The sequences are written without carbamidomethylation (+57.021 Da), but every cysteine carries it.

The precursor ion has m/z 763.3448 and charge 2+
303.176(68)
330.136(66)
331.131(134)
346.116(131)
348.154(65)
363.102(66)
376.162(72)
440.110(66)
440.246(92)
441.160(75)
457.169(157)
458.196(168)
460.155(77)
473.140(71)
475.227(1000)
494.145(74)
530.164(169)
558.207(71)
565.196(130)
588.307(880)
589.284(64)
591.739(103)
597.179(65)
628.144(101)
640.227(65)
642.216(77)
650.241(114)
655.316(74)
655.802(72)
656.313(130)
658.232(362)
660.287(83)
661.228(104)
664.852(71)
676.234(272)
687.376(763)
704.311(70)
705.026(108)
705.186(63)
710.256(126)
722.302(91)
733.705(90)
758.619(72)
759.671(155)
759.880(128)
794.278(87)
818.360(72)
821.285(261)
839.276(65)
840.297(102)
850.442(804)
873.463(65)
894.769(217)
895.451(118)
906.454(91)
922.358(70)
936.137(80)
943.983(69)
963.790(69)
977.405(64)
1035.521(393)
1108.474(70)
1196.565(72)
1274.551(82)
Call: ESNCGQYVIGDQR
ID confidence: high
Alternatives: none
Formula: C61H96N20O24S
Error: +8.1 ppm
Cleavages seen: 8 of 12
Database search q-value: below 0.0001
Source protein: Hypothetical lipoprotein (Fjoh_3831, A5FD71)
Location: 89-101
Species: Flavobacterium johnsoniae
Precursor neutral mass: 1524.675 Da
Residues whose order the peaks leave open: E1-N3, G5-Q6, Q12-R13
Assigned peaks: 303.176 y2; 331.131 b3; 346.116 internal-CGQ; 458.196 y4-NH3; 473.140 b4-H2O; 475.227 y4; 530.164 b5-H2O; 588.307 y5; 589.284 y10-H2O²⁺; 658.232 b6-H2O; 676.234 b6; 687.376 y6; 821.285 b7-H2O; 850.442 y7; 1035.521 y9; 1108.474 b10

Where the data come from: Material from Flavobacterium johnsoniae was analysed. The protein sample was treated with trypsin for digestion. The spectra were recorded on timsTOF Pro.